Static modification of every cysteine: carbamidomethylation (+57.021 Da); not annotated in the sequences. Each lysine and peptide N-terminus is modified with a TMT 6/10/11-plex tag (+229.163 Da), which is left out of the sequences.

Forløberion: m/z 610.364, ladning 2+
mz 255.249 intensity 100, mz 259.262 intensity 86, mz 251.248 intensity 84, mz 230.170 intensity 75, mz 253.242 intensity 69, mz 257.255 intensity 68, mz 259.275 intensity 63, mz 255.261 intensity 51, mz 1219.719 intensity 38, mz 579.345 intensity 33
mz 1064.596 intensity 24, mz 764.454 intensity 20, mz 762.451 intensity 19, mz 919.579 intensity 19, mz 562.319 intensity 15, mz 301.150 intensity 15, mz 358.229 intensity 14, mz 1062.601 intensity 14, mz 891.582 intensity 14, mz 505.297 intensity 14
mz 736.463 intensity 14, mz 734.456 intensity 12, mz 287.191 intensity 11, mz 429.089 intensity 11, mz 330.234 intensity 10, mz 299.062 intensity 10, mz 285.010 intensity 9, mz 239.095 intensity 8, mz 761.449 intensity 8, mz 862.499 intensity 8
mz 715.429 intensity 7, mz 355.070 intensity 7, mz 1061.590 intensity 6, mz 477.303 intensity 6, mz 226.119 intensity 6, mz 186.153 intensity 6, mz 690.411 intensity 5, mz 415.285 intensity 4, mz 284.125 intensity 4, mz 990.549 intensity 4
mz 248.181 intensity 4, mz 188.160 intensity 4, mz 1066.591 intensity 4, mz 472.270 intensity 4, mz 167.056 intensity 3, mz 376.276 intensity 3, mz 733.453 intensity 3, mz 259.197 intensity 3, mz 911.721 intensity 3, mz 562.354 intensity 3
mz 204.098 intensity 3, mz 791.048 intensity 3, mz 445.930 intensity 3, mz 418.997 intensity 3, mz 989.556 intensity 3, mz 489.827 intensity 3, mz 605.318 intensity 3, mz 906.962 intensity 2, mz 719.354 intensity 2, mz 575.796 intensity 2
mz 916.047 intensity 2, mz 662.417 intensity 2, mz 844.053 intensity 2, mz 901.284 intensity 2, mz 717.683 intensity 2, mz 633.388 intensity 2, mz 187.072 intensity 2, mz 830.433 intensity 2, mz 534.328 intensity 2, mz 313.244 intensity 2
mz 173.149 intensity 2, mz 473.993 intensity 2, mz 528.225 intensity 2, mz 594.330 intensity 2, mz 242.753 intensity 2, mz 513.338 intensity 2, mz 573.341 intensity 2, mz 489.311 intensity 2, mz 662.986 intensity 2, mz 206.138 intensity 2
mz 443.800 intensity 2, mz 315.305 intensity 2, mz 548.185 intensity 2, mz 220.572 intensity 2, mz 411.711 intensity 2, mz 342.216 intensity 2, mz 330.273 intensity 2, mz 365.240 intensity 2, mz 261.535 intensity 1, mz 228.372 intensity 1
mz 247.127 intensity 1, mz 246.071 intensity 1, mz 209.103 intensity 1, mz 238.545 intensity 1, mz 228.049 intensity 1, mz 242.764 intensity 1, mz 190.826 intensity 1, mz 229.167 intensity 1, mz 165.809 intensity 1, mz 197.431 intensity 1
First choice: GAFGKPQG (medium, 65%)
Neutral mass: 1218.713 Da
Peak labels: tag ion = 230.170, precursor = 1219.719, b5 = 919.579, b4 = 562.319, y3 = 301.150, b2 = 358.229, a5 = 891.582, b3 = 505.297, b1 = 287.191, a2 = 330.234, y6 = 862.499, y5 = 715.429, a3 = 477.303, y3-NH3 = 284.125, a1 = 259.197, y2 = 204.098, y2-NH3 = 187.072, a4 = 534.328

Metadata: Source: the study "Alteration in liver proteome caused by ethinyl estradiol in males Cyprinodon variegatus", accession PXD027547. This one is from Cyprinodon variegatus. Conditions of this sample: run type: fraction series; material: liver; sex: male; TMT mix: 5 ethinyl estradiol 100 ng/L pools and 5 solvent control (DMSO) pools; time: 7 days exposure. Digestion enzyme: trypsin. Instrument for these spectra: LTQ Orbitrap Elite.